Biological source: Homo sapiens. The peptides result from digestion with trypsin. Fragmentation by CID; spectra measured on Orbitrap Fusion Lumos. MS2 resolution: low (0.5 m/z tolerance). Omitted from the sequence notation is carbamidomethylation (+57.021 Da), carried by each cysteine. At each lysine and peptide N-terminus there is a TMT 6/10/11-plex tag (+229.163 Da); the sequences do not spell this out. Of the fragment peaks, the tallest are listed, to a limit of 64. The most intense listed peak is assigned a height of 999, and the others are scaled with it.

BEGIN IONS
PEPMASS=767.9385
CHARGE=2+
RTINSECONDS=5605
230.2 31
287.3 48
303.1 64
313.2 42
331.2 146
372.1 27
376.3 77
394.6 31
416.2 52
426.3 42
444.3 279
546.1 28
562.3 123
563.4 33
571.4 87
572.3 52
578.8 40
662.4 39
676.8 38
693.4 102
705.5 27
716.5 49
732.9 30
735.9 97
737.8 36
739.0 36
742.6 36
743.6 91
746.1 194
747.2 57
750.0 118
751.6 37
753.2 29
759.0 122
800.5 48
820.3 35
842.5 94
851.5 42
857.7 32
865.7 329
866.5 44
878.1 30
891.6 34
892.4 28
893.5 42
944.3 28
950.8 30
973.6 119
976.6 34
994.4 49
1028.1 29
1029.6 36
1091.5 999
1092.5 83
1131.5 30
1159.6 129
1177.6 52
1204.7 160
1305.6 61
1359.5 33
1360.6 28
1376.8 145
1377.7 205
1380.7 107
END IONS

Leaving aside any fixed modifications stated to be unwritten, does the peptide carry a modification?
No.

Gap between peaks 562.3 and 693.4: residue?
Observed difference: 131.1. Matching residue: methionine (M). Residue mass: 131.0.

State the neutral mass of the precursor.
Multiplying (m/z − 1.00728) by 2 gives a neutral mass of 1533.862 Da.

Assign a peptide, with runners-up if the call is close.
TLPTEAMWK
Conf.: secure

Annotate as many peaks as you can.
376.3 (y1) | 562.3 (y2) | 693.4 (y3) | 893.5 (y5) | 1091.5 (y7) | 1204.7 (y8) | 331.2 (b1) | 444.3 (b2) | 842.5 (b6) | 973.6 (b7) | 1159.6 (b8) | 976.6 (y6-H2O) | 426.3 (b2-H2O) | 759.0 (p-H2O++) | 563.4 (y2 13C) | 1092.5 (y7 13C)

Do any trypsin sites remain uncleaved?
Zero.

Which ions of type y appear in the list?
y1, y2, y3, y5, y7 and y8.

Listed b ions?
b1, b2, b6, b7 and b8.

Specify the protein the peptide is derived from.
U3 small nucleolar RNA-associated protein 6 homolog (UTP6, Q9NYH9), residues 319 to 327.